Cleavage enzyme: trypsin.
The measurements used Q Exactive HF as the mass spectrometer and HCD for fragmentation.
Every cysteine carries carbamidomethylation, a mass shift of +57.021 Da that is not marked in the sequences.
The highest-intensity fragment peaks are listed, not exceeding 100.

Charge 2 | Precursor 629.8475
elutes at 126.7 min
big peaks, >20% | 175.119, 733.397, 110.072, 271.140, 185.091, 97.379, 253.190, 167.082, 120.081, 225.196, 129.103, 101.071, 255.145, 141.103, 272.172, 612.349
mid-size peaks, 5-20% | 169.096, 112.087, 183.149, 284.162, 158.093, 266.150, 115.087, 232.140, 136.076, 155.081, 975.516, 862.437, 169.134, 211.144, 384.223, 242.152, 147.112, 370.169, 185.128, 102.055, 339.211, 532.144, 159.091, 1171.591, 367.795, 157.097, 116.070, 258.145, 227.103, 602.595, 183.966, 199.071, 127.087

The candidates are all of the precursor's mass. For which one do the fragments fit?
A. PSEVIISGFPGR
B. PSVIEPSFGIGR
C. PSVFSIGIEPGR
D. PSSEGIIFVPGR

Choice B, PSVIEPSFGIGR. Compare the matched b and y ions: 4 for A, 7 for B, 5 for C and 3 for D.

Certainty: very strong, 99%
Fragment annotation: 175.12 [y1], 232.14 [y2], 733.40 [y7], 862.44 [y8], 975.52 [y9], 185.09 [b2], 284.16 [b3], 158.09 [y1-NH3], 167.08 [b2-H2O], 266.15 [b3-H2O], 157.10 [a2], 102.06 [immonium E], 112.09 [immonium R-NH3], 120.08 [immonium F]